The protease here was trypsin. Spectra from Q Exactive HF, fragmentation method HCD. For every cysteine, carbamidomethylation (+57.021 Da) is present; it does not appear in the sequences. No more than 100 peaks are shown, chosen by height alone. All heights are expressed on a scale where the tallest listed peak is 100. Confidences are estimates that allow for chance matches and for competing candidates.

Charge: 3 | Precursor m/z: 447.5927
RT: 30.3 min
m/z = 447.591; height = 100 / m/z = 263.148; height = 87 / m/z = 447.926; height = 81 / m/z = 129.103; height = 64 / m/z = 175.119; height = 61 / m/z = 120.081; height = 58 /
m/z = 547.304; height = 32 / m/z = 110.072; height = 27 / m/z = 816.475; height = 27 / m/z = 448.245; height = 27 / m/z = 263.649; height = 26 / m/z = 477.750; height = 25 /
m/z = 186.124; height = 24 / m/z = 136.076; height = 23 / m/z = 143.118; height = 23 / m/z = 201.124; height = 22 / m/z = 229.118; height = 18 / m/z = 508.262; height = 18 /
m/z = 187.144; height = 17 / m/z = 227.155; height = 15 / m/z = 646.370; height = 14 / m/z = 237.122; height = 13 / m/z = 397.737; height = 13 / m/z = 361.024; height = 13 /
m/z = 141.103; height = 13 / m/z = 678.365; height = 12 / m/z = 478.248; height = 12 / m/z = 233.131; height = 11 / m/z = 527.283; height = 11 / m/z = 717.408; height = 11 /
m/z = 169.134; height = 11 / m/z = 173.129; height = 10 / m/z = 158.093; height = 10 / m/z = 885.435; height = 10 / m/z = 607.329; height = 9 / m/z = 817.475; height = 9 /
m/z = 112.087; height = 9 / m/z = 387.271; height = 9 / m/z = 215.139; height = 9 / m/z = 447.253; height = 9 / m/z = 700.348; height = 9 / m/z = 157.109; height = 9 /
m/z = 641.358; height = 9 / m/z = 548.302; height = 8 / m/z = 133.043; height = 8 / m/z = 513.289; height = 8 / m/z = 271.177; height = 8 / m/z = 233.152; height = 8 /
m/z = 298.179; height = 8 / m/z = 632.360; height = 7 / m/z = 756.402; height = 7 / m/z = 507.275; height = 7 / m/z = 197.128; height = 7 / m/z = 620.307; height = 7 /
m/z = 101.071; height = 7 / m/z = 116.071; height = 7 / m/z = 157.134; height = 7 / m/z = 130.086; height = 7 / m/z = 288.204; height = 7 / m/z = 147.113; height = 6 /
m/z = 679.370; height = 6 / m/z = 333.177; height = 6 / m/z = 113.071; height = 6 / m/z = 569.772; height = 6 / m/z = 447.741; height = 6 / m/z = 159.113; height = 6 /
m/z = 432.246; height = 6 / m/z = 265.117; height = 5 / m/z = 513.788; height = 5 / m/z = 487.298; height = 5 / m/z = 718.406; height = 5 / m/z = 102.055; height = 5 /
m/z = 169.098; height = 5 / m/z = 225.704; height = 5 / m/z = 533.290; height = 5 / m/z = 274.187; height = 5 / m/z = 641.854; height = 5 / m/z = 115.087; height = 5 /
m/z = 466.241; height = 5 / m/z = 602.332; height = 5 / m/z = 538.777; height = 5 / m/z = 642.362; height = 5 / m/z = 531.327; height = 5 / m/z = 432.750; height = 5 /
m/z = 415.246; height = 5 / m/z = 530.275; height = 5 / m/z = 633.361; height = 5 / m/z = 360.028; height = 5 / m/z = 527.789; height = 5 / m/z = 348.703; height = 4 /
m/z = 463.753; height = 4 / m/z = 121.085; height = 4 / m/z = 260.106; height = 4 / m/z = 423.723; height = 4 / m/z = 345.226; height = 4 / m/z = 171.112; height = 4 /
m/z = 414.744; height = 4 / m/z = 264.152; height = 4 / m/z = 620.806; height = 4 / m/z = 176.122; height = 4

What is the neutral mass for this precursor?
In daltons, 1339.756, from (m/z − 1.00728) × 3.

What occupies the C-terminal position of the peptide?
R, that is, arginine.

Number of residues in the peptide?
Number of residues: 11.

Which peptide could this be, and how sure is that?
RRPDVAVCVLR
Chance of being right: 0.99

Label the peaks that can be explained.
175.119 y1; 288.204 y2; 387.271 y3; 547.304 y4; 646.370 y5; 717.408 y6; 816.475 y7; 157.109 b2^2; 263.148 b4^2; 397.737 b7^2; 477.750 b8^2; 527.283 b9^2; 158.093 y1-NH3; 271.177 y2-NH3; 530.275 y4-NH3; 507.275 b4-H2O; 508.262 b4-NH3; 607.329 b5-NH3; 678.365 b6-NH3; 447.591 precursor^3; 112.087 imm(R-NH3); 133.043 imm(C(cam)); 176.122 y1+i; 263.649 b4^2+i; 264.152 b4^2+2i; 447.926 precursor^3+i; 478.248 b8^2+i; 527.789 b9^2+i; 548.302 y4+i; 679.370 b6-NH3+i; 718.406 y6+i; 817.475 y7+i

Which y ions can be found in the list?
y1, y2, y3, y4, y5, y6 and y7.